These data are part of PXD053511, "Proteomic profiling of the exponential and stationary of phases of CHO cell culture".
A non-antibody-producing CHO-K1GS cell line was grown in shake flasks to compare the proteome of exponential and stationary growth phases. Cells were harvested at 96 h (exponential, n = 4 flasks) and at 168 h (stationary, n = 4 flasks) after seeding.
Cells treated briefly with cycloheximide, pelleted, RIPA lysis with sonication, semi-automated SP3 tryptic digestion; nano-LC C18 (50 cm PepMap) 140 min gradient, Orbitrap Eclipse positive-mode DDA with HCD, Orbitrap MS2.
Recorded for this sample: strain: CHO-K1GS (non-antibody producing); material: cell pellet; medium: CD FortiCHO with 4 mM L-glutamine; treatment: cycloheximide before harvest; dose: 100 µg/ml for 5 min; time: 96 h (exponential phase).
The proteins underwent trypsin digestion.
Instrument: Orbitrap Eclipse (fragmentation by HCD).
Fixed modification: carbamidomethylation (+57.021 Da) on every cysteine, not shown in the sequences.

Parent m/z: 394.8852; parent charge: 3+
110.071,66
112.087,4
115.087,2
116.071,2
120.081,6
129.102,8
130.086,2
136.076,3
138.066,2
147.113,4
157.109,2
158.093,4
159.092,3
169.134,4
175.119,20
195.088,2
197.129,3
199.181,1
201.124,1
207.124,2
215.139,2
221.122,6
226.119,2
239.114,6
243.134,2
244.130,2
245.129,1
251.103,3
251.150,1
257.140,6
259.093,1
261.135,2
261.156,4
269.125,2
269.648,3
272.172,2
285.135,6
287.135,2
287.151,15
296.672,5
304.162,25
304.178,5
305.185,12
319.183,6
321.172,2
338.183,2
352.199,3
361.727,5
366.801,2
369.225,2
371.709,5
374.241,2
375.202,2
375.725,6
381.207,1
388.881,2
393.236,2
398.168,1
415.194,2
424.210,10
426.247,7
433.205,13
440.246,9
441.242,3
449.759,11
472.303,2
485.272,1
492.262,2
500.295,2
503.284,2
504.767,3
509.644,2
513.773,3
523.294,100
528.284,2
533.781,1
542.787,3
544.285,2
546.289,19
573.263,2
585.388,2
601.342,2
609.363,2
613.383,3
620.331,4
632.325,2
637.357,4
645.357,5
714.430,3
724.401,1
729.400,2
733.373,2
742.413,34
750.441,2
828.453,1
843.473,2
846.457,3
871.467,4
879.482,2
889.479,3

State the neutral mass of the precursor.
Take the m/z, subtract 1.00728, multiply what remains by 3, and you get 1181.634 Da.

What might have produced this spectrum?
HFRPVLEER
Confidence in the match: very strong, 99%

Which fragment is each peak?
523.29 y8^2
110.07 immonium H
742.41 y6
304.16 y2
175.12 y1
546.29 y4
433.21 y3
449.76 y7^2
424.21 b3-NH3
440.25 b7^2
221.12 b3^2
375.73 b6^2
257.14 a2
319.18 b5^2
285.14 b2
120.08 immonium F
371.71 y6^2
304.18 internal FR
645.36 y5
637.36 b5
620.33 b5-NH3
169.13 internal PV-CO
112.09 immonium R-NH3
158.09 y1-NH3
197.13 internal PV
504.77 b8^2
269.65 b4^2
750.44 b6
415.19 y3-H2O
243.13 internal LE
287.14 y2-NH3
261.14 b4-NH3^2
609.36 a5
500.30 internal FRPV
157.11 y1-H2O
388.88 prec-H2O^3
879.48 b7
215.14 internal LE-CO
724.40 y6-H2O
259.09 internal EE

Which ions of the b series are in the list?
b2, b3, b4, b5, b6, b7 and b8.

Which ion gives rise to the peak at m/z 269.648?
m/z 269.648 is b4^2: the first 4 residues (HFRP), charge 2+.